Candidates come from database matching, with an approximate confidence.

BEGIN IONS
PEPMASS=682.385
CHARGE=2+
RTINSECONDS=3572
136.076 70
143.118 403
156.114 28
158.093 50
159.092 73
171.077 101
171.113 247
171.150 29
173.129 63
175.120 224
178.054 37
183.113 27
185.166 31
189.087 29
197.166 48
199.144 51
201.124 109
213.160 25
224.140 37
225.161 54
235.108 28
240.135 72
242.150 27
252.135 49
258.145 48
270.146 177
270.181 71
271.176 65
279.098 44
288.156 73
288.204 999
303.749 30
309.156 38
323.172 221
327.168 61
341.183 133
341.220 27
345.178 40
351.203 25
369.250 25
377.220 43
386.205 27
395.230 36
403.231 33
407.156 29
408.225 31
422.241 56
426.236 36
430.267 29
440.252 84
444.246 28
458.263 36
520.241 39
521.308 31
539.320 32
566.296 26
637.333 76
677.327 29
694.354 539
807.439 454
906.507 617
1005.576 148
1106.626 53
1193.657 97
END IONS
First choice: GISTVVLGAYDLR - 99%
PTMs: none
Formula: C61H102N16O19
Monoisotopic mass: 1362.7507 Da
Intensity explained: 84%
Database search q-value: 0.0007
Measured neutral mass: 1362.755 Da
Specificity: one end was not made by the enzyme
Stretches of unproven order: G1-I2
Ion assignments: 288.204 is y(2); 906.507 is y(8); 694.354 is y(6); 807.439 is y(7); 143.118 is a(2); 171.113 is b(2); 175.120 is y(1); 270.146 is int. STV-H2O; 1005.576 is y(9); 341.183 is b(4)-H2O; 201.124 is int. IS; 171.077 is int. ST-H2O; 1193.657 is y(11); 440.252 is b(5)-H2O; 637.333 is y(5); 288.156 is int. STV; 240.135 is b(3)-H2O; 270.181 is int. VLG; 136.076 is imm. Y; 271.176 is y(2)-NH3; 173.129 is int. IS-CO; 1106.626 is y(10); 199.144 is int. VV; 158.093 is y(1)-NH3; 258.145 is b(3); 279.098 is int. YD; 458.263 is b(5); 403.231 is y(3); 539.320 is b(6)-H2O; 185.166 is int. VL-CO; 407.156 is int. GAYD; 171.150 is int. VV-CO; 677.327 is y(6)-NH3; 189.087 is int. ST; 430.267 is a(5); 235.108 is int. AY; 386.205 is y(3)-NH3; 183.113 is int. IS-H2O; 242.150 is int. LGA; 341.220 is int. VLGA; 566.296 is y(4); 213.160 is int. VL; 369.250 is int. VVLG

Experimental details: The sample analysed here came from Equus caballus. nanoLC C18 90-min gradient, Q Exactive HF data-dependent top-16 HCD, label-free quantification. Peptides were produced with trypsin as the protease. Acquisition instrument: Q Exactive HF.